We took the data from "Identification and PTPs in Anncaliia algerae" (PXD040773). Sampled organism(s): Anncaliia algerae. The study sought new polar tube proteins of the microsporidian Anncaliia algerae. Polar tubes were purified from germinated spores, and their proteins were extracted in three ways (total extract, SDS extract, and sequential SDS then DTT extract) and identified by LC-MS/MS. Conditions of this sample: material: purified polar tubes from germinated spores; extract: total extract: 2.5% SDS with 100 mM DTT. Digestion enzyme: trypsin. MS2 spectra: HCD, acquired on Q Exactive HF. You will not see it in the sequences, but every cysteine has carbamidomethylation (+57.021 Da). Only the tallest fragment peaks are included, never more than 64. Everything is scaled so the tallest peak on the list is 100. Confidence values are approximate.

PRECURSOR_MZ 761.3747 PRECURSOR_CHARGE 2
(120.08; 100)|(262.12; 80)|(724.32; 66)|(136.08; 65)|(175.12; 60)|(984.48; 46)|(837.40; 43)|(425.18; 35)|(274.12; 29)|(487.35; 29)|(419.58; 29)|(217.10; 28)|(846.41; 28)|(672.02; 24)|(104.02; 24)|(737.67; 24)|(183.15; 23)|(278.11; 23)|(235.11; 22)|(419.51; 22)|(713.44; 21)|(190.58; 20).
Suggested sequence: FNYLFLGDYVDR
Confidence: almost certain, 99%
Modified residues: none
Formula: C73H100N16O20
Calculated monoisotopic mass: 1520.7300 Da
Bond coverage: 6 of 11
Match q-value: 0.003
Protein match: Serine/threonine-protein phosphatase (H312_00179, A0A059F6B8)
Position in protein: 84-95
Measured neutral mass: 1520.735 Da
Residues the ladder does not order: F1-N2, G7-D11
Assigned peaks:
(120.08; 100) imm(F)|(262.12; 80) b2|(724.32; 66) y6|(136.08; 65) imm(Y)|(175.12; 60) y1|(984.48; 46) y8|(837.40; 43) y7|(425.18; 35) b3|(274.12; 29) ?|(487.35; 29) ?|(419.58; 29) ?|(217.10; 28) ?|(846.41; 28) ?|(672.02; 24) ?|(104.02; 24) ?|(737.67; 24) ?|(183.15; 23) ?|(278.11; 23) int NY|(235.11; 22) ?|(419.51; 22) ?|(713.44; 21) ?|(190.58; 20) ?.